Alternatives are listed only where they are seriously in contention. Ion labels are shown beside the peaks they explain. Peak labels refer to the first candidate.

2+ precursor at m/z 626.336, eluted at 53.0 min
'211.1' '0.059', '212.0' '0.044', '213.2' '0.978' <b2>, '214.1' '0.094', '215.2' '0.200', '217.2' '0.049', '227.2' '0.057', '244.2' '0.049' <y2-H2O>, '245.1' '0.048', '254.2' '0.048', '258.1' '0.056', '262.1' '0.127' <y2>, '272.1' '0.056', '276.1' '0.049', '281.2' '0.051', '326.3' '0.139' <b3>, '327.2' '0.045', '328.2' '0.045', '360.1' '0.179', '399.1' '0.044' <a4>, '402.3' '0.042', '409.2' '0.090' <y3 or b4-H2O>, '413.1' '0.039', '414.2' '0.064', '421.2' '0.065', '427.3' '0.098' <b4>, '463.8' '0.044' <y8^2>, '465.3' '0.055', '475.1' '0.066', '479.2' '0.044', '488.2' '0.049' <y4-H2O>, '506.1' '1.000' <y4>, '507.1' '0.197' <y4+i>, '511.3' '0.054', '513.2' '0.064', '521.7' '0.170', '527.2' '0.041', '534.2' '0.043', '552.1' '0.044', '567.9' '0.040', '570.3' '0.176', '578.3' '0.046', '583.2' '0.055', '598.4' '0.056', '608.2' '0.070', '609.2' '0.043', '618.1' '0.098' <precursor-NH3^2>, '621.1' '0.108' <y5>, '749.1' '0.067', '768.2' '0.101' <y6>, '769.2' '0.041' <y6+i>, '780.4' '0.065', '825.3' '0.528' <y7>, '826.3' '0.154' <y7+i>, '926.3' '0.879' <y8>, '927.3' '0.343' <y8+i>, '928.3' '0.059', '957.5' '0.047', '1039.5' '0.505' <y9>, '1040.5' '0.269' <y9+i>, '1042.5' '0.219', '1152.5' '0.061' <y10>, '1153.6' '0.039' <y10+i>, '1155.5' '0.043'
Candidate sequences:
- VLITGFDPFDK - 0.99
Modifications: none; Explained intensity: 68%; Backbone bonds with an ion: 8 of 10; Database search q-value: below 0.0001; Precursor neutral mass: 1250.657 Da

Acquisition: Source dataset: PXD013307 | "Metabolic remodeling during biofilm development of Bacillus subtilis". Species of origin: Bacillus subtilis subsp. subtilis NCIB 3610 = ATCC 6051 = DSM 10. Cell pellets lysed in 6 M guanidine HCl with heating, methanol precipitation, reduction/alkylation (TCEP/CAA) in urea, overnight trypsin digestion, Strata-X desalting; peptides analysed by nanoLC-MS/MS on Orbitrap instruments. Sample conditions: strain: NCIB 3610; material: pellicle biofilm cells; time: 32 h. Proteins were subjected to digestion with trypsin. Fragmentation = HCD. Fragment m/z values are accurate only to about 0.5.